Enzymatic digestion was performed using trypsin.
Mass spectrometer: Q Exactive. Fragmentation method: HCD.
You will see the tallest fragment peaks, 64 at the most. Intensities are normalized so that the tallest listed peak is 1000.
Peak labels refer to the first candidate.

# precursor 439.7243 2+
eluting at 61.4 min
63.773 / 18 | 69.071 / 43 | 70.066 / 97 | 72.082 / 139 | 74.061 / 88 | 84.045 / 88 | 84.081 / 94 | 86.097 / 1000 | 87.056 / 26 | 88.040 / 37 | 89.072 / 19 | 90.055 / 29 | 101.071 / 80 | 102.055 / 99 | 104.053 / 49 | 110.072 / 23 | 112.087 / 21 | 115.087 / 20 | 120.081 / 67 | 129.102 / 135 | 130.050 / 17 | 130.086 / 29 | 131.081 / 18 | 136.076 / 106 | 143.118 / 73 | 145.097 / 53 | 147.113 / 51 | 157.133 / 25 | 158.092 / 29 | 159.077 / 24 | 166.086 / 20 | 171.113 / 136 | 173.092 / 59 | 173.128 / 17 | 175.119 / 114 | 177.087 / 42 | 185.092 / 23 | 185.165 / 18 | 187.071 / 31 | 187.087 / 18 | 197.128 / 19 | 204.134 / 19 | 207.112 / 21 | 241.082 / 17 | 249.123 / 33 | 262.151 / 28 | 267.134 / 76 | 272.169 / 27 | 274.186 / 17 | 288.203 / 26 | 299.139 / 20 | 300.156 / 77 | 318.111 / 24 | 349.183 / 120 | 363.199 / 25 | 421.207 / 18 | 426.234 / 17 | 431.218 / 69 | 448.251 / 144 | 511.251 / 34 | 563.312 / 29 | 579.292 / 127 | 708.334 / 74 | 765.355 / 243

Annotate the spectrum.
72.08 V immonium | 84.05 E-H2O immonium | 86.10 L/I immonium | 102.06 E immonium | 104.05 M immonium | 112.09 R-NH3 immonium | 143.12 a2 | 158.09 y1-NH3 | 159.08 int(GE-CO) | 171.11 b2 | 175.12 y1 | 187.07 int(GE) | 262.15 y2 | 300.16 b3 | 318.11 int(GEM) | 349.18 y3 | 448.25 y4 | 579.29 y5 | 708.33 y6 | 765.36 y7

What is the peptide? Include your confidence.
* IGEMVSSR (0.99)

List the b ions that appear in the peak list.
b2 and b3.